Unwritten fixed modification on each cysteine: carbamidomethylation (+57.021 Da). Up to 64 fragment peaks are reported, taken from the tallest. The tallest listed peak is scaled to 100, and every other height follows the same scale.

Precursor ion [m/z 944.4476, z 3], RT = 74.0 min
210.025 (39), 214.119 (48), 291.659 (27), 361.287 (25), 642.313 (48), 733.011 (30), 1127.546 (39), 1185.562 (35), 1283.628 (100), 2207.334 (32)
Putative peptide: NVIHDGSVFPTEHDPATPTTHEHHR - 0.60
Annotation:
210.025 39 none
214.119 48 b2
291.659 27 none
361.287 25 none
642.313 48 y11^2
733.011 30 none
1127.546 39 b21^2
1185.562 35 none
1283.628 100 y11
2207.334 32 none

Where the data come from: Organisms in this study: Leishmania tarentolae and Trypanosoma cruzi cruzi. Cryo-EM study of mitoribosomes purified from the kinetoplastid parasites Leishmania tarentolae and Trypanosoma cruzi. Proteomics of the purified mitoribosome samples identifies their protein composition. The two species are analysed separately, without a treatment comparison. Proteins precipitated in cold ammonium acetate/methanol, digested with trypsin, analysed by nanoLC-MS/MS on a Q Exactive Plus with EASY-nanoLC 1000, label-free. Digest: trypsin.